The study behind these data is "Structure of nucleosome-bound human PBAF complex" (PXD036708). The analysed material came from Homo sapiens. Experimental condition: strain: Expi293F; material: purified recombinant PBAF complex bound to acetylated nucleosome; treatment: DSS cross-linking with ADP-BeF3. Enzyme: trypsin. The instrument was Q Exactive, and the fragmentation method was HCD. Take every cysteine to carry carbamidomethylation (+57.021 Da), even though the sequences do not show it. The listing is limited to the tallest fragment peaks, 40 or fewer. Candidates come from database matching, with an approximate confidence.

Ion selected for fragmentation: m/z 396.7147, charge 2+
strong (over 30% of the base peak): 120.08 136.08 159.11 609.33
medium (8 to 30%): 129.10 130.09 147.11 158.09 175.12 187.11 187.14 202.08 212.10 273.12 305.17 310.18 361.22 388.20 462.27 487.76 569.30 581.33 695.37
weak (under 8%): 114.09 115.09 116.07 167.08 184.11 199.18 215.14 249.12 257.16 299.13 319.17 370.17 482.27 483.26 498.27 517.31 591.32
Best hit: PNSAIYK - high, 99%
PTMs: none; Molecular formula: C36H57N9O11; Error: -3.7 ppm; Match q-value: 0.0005; Source protein: Protein polybromo-1 (PBRM1, Q86U86); Measured neutral mass: 791.415 Da; Cleavage: one end was not made by the enzyme; Order not fixed by the main ion series: none
Labelled peaks: Imm-Y at 136.08, y1-H2O at 129.10, y1 at 147.11, y2 at 310.18, y1-NH3 at 130.09, y6 at 695.37, b2 at 212.10, prec-NH3²⁺ at 388.20, NSA internal at 273.12, y5 at 581.33, b4 at 370.17, b3 at 299.13, a2 at 184.11